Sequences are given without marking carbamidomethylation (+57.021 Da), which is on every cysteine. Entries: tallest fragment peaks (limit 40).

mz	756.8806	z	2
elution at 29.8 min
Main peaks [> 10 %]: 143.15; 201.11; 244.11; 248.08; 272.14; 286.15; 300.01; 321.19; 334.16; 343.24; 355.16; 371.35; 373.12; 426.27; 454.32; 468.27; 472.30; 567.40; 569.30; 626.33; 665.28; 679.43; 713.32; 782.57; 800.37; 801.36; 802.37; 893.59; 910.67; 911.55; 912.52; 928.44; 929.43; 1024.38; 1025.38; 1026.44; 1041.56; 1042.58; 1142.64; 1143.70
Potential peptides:
1. AAQ(deam)VTIQSSGTFSSK (99%)
Monoisotopic mass: 1511.7468 Da; Error: -0.1 ppm; Matched intensity: 66%; Bonds covered: 11 of 14; Source protein: Alpha-2-macroglobulin (A2M, P01023); Residues: 1275-1289; Protein's organism: Homo sapiens; Residues the ladder does not order: S13-K15
Matched peaks:
143.15  b2+
244.11  a3+
272.14  b3+
321.19  y3+
343.24  a4+
371.35  b4+
454.32  b5-H2O+
468.27  y4+
472.30  b5+
567.40  b6-H2O+
569.30  y5+
626.33  y6+
713.32  y7+
800.37  y8+
801.36  y8+ 13C
928.44  y9+
929.43  y9+ 13C
1041.56  y10+
1042.58  y10+ 13C
1142.64  y11+
1143.70  y11+ 13C

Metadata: Taxonomy: Homo sapiens. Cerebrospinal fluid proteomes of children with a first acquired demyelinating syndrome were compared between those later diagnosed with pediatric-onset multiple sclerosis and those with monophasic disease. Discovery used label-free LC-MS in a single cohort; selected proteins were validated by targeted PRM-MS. Sample details: material: cerebrospinal fluid; time: first demyelinating attack. Proteins were cut into peptides with trypsin. Acquired on Orbitrap Fusion. Fragment tolerance: 0.5 m/z.